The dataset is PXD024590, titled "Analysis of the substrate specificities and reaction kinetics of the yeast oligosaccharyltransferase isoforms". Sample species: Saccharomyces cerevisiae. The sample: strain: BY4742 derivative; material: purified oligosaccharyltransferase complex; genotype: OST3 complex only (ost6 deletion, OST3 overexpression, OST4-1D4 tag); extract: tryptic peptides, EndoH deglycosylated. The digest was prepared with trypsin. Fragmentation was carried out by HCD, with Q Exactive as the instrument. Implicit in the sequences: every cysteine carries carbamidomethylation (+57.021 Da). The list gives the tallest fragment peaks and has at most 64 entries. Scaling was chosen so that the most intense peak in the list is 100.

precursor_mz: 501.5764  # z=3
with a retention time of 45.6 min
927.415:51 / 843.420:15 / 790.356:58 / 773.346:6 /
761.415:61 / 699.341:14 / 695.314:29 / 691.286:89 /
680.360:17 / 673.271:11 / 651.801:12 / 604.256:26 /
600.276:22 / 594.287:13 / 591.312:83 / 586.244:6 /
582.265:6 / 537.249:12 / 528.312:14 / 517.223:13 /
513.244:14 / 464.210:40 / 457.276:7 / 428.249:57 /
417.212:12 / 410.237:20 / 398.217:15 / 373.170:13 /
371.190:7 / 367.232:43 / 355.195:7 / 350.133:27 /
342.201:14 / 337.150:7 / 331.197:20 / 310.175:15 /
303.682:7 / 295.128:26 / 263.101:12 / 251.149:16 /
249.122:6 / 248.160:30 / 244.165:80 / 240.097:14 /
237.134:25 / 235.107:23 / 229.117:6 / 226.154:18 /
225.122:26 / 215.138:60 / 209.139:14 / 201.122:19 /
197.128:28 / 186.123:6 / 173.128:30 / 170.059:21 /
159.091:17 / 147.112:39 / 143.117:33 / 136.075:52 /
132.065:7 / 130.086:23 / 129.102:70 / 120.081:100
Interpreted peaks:
y1 +K	147.112
y3 +D[Dehydrated]E	373.170
y5 +GS	517.223
y6 +S	604.256
y7 +S	691.286
y8 +V	790.356
y9 +H	927.415
y9^2	464.210
y11^2 +FL	594.287
y12^2 +D	651.801
y13^2 +S	695.314
b2 +LS	201.122
y1-18	129.102
y1-17	130.086
y6-18	586.244
y7-18	673.271
a2	173.128
int(SDF)	350.133
int(FLH)	398.217
int(DFLH)	513.244
Imm-F	120.081
Proposed peptide: LSDFLHVSSGSD[Dehydrated]EK
Assignment confidence: likely, 70%
Other possibilities: LSDFLHVSSGSDE[Dehydrated]K (unlikely, 15%)
Same sequence; the site is what is uncertain.
From protein: Dolichyl-diphosphooligosaccharide--protein glycosyltransferase subunit 1 (OST1, P41543); Protein positions: 345-358; Organism: Saccharomyces cerevisiae